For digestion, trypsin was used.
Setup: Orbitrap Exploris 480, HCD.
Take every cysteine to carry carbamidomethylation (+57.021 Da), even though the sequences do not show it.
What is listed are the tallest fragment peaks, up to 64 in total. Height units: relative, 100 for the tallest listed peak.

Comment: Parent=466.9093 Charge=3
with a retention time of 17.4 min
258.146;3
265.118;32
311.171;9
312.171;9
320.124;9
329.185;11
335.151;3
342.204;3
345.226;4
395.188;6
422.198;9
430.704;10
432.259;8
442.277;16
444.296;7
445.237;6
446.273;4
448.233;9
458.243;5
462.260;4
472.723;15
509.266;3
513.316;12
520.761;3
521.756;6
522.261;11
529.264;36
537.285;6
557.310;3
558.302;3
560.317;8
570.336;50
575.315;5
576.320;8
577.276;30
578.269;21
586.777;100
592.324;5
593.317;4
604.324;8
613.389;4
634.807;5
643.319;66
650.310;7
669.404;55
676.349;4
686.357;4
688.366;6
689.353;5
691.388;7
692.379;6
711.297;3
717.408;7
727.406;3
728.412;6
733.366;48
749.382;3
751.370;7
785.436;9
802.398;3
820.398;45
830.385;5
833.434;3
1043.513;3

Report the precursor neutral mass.
Result 1397.706 Da; calc: (m/z − 1.00728) × 3.

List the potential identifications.
ILDLTHEDMRR [high]

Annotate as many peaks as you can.
342.204 b3, 422.198 y6(2+), 445.237 y3-NH3, 462.260 y3, 472.723 y7(2+), 529.264 y8(2+), 578.269 y9-NH3(2+), 586.777 y9(2+), 634.807 y10-NH3(2+), 643.319 y10(2+)
Likely also present: TYVGALPGR, charge 2, m/z 467.26; its peaks: 265.118 b2, 442.277 y4, 513.316 y5, 570.336 y6, 669.404 y7